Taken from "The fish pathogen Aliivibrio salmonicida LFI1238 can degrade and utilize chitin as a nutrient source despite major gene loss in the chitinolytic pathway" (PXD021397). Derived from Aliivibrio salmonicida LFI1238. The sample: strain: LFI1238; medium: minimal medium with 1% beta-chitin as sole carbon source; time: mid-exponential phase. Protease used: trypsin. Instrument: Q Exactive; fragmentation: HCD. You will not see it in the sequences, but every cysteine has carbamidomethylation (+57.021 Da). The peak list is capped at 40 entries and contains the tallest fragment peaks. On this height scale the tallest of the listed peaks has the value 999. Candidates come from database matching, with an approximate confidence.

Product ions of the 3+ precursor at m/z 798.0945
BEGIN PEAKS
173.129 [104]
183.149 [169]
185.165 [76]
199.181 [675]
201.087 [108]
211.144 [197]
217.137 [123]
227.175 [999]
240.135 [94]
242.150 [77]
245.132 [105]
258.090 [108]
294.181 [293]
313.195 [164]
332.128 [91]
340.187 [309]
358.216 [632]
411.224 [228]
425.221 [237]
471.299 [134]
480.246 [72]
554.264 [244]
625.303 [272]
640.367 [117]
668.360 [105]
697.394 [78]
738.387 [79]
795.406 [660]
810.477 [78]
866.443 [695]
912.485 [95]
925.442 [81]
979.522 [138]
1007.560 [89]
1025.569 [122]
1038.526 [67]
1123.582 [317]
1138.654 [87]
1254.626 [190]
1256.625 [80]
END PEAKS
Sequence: IIMLPLEASGLMGSIAGIAEMFK
Posterior probability: 99%
Molecular formula: C108H182N24O30S3; Calculated mass: 2391.2616 Da; Precursor mass error: +0.0 ppm; Matched intensity: 86%; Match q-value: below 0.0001; Organism: Aliivibrio salmonicida; Precursor neutral mass: 2391.262 Da
Ion assignments: 183.149 (LP-CO internal), 199.181 (a(2)), 201.087 (EA internal), 211.144 (LP internal), 217.137 (IM-CO internal), 227.175 (b(2)), 242.150 (IAG internal), 245.132 (IM internal), 294.181 (y(2)), 332.128 (AEM internal), 340.187 (PLE internal), 358.216 (b(3)), 411.224 (PLEA internal), 425.221 (y(3)), 471.299 (b(4)), 554.264 (y(4)), 625.303 (y(5)), 738.387 (y(6)), 795.406 (y(7)), 810.477 (b(7)), 866.443 (y(8)), 979.522 (y(9)), 1007.560 (b(10)-H2O), 1025.569 (b(10)), 1123.582 (y(11)), 1138.654 (b(11)), 1254.626 (y(12))